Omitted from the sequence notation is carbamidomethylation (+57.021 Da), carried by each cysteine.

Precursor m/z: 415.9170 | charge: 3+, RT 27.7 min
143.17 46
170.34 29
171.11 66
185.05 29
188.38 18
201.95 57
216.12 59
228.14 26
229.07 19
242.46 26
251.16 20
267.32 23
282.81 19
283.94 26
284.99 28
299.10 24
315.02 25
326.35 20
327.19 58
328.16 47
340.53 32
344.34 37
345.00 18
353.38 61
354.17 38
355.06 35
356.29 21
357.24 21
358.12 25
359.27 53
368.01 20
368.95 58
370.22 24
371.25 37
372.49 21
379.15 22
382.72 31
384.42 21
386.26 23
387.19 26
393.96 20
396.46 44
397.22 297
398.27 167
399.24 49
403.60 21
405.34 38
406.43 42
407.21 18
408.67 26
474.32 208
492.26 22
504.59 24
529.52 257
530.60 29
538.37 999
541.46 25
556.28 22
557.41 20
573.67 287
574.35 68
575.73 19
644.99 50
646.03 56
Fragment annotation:
171.11: b(2)
299.10: b(3)
474.32: y(8)++
529.52: y(9)-H2O++
538.37: y(9)++
573.67: y(10)++
Plausible peptides: {"VAQIEVVRFGK": "very likely"}
Chemical formula: C57H96N16O15
Error: +4.1 ppm
Cleavages seen: 3 of 10
Protein: Large ribosomal subunit protein bL19 (rplS, A0A2T5IAE0)
Residues: 83-93
Observed mass: 1244.729 Da
Residues whose order the peaks leave open: I4-K11

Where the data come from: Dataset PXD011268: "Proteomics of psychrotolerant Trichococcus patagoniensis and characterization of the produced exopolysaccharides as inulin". The origin of the sample is Trichococcus patagoniensis. Cells lysed by French press; 40 µg protein run briefly on SDS gel, Coomassie stained, reduced and carbamidomethylated, cut into 4 slices, in-gel trypsin digestion; nanoLC–LTQ-Orbitrap XL MS/MS. The enzyme used for digestion was trypsin. Tandem mass spectra were obtained by CID. Expect fragment mass errors of up to 0.5 m/z.